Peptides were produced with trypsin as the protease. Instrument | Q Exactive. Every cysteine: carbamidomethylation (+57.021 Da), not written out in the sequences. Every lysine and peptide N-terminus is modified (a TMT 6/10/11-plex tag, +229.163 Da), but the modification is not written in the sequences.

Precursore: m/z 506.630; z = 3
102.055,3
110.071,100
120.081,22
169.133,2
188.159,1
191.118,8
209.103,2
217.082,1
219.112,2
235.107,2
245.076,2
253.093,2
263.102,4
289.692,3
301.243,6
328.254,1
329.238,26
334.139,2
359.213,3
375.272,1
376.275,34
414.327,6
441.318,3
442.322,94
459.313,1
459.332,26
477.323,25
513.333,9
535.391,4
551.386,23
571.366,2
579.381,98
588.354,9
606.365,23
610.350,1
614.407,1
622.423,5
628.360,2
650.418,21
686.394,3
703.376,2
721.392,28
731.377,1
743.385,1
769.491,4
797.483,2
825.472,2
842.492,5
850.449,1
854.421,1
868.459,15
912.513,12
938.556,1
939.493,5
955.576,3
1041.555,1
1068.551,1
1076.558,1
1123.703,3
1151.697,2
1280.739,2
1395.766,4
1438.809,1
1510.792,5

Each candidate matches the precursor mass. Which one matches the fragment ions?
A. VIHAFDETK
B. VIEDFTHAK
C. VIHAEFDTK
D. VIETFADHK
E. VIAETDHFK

Pick A, VIHAFDETK. The b and y ion matches total 14 for A, 6 for B, 10 for C, 7 for D and 4 for E.

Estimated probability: 99%
Fragment assignments: 110.071 (imm. H); 579.381 (b3+); 442.322 (b2+); 376.275 (y1+); 721.392 (y4+); 329.238 (b1+); 477.323 (y2+); 551.386 (a3+); 606.365 (y3+); 120.081 (imm. F); 650.418 (b4+); 868.459 (y5+); 912.513 (b6+); 588.354 (y3-H2O+); 191.118 (internal AF-CO); 414.327 (a2+); 301.243 (a1+); 939.493 (y6+); 622.423 (a4+); 263.102 (internal FD); 769.491 (a5+); 102.055 (imm. E); 219.112 (internal AF); 703.376 (y4-H2O+); 209.103 (internal HA); 334.139 (internal AFD); 797.483 (b5+); 245.076 (internal DE); 235.107 (internal FD-CO); 850.449 (y5-H2O+); 1041.555 (b7+); 459.313 (y2-H2O+); 1076.558 (y7+); 217.082 (internal DE-CO)